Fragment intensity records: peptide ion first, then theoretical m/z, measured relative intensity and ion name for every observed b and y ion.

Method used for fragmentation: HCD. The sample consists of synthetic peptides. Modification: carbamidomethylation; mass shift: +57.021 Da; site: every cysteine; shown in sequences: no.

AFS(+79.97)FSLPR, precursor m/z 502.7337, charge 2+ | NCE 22
175.12=4 "y1"
219.11=59 "b2"
272.17=57 "y2"
385.26=22 "y3"
386.11=23 "b3"
393.68=2 "y6²⁺"
467.22=28 "y7²⁺"
472.29=59 "y4"
619.36=41 "y5"
620.21=5 "b5"
733.30=1 "b6"
786.35=100 "y6"
933.42=2 "y7"

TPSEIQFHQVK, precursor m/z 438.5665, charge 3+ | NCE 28
147.11=16 "y1"
199.11=18 "b2"
246.18=7 "y2"
256.15=4 "y4²⁺"
329.69=2 "y5²⁺"
374.24=11 "y3"
393.72=4 "y6²⁺"
415.18=4 "b4"
450.26=29 "y7²⁺"
470.73=2 "b8²⁺"
511.30=29 "y4"
514.78=16 "y8²⁺"
528.27=4 "b5"
534.76=7 "b9²⁺"
558.30=100 "y9²⁺"
606.82=58 "y10²⁺"
656.33=2 "b6"
658.37=38 "y5"
786.43=27 "y6"
899.51=16 "y7"
1028.55=4 "y8"
1115.58=7 "y9"

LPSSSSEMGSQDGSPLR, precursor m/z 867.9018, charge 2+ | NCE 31
175.12=21 "y1"
211.14=31 "b2"
298.18=17 "b3"
385.26=27 "y3"
529.31=77 "y5"
644.34=23 "y6"
772.39=16 "y7"
811.36=100 "y16²⁺"
819.36=7 "b8"
859.43=27 "y8"
916.45=77 "y9"
1047.49=69 "y10"
1176.53=37 "y11"
1263.56=44 "y12"
1350.60=36 "y13"
1437.63=36 "y14"
1524.66=63 "y15"
1621.71=6 "y16"